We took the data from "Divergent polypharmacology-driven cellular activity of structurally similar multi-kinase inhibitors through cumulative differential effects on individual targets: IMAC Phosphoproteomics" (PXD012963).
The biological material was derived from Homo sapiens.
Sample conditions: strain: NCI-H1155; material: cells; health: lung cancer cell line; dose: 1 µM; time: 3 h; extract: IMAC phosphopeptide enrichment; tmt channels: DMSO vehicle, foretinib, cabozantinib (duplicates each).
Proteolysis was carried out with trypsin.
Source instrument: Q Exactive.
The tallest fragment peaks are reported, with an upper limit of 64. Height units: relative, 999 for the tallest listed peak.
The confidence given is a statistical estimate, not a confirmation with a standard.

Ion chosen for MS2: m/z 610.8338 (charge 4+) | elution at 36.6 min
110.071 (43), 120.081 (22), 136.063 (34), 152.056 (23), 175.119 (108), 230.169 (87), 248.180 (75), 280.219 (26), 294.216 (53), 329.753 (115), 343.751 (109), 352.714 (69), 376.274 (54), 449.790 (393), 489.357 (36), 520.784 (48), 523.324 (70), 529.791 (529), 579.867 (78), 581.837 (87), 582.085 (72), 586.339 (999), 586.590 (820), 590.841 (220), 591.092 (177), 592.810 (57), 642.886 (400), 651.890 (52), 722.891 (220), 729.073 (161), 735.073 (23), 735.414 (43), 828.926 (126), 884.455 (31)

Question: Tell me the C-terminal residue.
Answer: Arginine (R)

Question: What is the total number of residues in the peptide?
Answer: 16 residues in total.

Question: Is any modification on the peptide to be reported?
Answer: Yes, record a TMT 6/10/11-plex tag on the N-terminus, a TMT 6/10/11-plex tag on K1, phosphorylation on S8 and a TMT 6/10/11-plex tag on K14.

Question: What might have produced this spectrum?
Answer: [+229.1629]-K[+229.1629]VPDFLGS[+79.9663]PGAEGK[+229.1629]DR [very strong, 99%]

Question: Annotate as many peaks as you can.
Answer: F immonium 120.081; y1 175.119; whole tag 230.169; b1 2+ 294.216; b2 2+ 343.751; y4 2+ 352.714; b4 2+ 449.790; y8-H2O 2+ 520.784; b5 2+ 523.324; y8 2+ 529.791; b6 2+ 579.867; parent-H3PO4 4+ 586.339; parent-H3PO4 4+ isotope 586.590; y10-H3PO4 2+ 592.810; b8-H3PO4 2+ 642.886; y12-H3PO4 2+ 722.891; y14-H3PO4 2+ 828.926

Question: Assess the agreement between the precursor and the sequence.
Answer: Calculated m/z 610.8356 implies an error of -2.9 ppm.

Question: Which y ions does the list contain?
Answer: y1, y4 and y8.